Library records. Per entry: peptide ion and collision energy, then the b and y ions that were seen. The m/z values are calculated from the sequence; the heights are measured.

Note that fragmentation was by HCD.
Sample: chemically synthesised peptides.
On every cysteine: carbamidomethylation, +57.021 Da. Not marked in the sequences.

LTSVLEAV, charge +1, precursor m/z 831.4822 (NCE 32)
189.12 <27> y2
215.14 <100> b2
302.17 <18> b3
401.24 <96> b4
514.32 <27> b5
714.40 <23> b7

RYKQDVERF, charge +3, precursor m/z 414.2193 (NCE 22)
166.09 <3> y1
224.64 <3> b3(2+)
275.65 <3> y4(2+)
288.67 <30> b4(2+)
320.17 <24> b2
322.19 <16> y2
346.18 <94> b5(2+)
395.71 <27> b6(2+)
397.20 <19> y6(2+)
448.27 <91> b3
451.23 <96> y3
461.24 <3> y7(2+)
538.29 <2> b8(2+)
542.77 <3> y8(2+)
550.30 <93> y4
576.33 <7> b4
665.33 <100> y5
691.35 <6> b5
793.38 <10> y6

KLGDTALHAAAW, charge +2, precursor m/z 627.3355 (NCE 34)
205.10 <27> y1
242.19 <7> b2
276.13 <18> y2
299.21 <1> b3
347.17 <1> y3
414.23 <6> b4
418.21 <1> y4
418.73 <100> b8(2+)
454.25 <77> b9(2+)
489.77 <56> b10(2+)
525.29 <21> b11(2+)
555.27 <11> y5
586.32 <5> b6
668.35 <2> y6
699.40 <37> b7
836.46 <8> b8
840.44 <2> y8
907.50 <6> b9
978.54 <5> b10
1012.48 <9> y10
1049.57 <3> b11
1125.57 <5> y11